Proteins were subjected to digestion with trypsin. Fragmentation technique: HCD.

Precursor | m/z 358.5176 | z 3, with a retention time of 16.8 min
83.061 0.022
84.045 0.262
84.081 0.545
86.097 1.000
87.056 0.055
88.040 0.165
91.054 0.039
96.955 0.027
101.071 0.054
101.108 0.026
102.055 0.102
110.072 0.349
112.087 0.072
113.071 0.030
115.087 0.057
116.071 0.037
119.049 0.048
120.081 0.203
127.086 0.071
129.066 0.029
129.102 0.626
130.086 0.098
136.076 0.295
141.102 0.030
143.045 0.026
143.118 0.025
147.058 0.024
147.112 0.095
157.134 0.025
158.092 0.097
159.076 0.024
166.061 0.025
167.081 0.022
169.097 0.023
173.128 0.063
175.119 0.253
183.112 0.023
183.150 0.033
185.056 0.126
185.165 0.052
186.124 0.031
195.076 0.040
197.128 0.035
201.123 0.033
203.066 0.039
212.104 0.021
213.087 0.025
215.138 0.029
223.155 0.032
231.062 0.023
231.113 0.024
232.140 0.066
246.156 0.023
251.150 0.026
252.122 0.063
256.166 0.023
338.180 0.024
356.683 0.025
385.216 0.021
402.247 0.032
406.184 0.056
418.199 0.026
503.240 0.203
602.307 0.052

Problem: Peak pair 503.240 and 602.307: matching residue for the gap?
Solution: Subtraction gives 99.067, which matches the residue mass of valine (V) (99.068).

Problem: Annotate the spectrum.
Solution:
* 175.12 = y1 +R
* 232.14 = y2 +G
* 406.18 = y3 +C[+71.0371]
* 503.24 = y4 +P
* 252.12 = y4^2
* 602.31 = y5 +V
* 231.06 = b2 +DD
* 158.09 = y1-NH3
* 88.04 = a1
* 203.07 = a2
* 84.08 = immonium K-NH3
* 86.10 = immonium L/I
* 101.11 = immonium K
* 112.09 = immonium R-NH3

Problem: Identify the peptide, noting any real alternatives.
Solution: DDIKVPC[+71.0371]GR
Estimated probability: 0.90
Competing matches: none

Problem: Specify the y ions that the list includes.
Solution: y1, y2, y3, y4 and y5.

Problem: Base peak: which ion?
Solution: m/z 86.097 is immonium L/I: the immonium ion of leucine or isoleucine.